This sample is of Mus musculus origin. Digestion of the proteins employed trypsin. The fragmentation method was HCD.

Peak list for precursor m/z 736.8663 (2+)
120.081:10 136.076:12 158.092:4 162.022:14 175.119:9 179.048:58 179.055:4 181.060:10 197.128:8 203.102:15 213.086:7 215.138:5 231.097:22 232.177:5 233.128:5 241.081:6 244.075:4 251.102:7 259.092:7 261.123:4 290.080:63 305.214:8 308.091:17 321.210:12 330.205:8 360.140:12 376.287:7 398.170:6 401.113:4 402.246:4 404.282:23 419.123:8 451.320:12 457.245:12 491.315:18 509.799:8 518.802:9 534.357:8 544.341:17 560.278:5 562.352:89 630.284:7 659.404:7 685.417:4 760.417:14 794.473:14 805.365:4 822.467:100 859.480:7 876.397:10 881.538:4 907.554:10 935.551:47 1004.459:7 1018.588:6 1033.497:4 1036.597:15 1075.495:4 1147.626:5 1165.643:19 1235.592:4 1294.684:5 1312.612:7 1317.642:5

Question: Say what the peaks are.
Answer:
179.048: y1 +C(cam)
308.091: y2 +E
404.282: b1 +(tmtpro)-V
491.315: b2 +S
562.352: b3 +A
659.404: b4 +P
822.467: b5 +Y
935.551: b6 +I
1036.597: b7 +T
1165.643: b8 +E
1294.684: b9 +E
290.080: y2-H2O
419.123: y3-H2O
544.341: b3-H2O
1018.588: b7-H2O
1147.626: b8-H2O
376.287: a1
534.357: a3
794.473: a5
907.554: a6
197.128: IT-H2O internal
203.102: TE-CO internal
213.086: TE-H2O internal
215.138: IT internal
231.097: TE internal
233.128: PY-CO internal
241.081: EE-H2O internal
259.092: EE internal
261.123: PY internal
360.140: TEE internal
136.076: imm. Y
305.214: whole tag

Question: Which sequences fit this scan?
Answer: (tmtpro)-VSAPYITEEC(cam)
Confidence: 99%
Runners-up: none in contention

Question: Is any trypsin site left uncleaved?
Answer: It has none.

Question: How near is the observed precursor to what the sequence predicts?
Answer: We calculate m/z 736.8667, so the error is -0.6 ppm.

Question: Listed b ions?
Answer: b1, b2, b3, b4, b5, b6, b7, b8 and b9.

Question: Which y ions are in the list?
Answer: y1 and y2.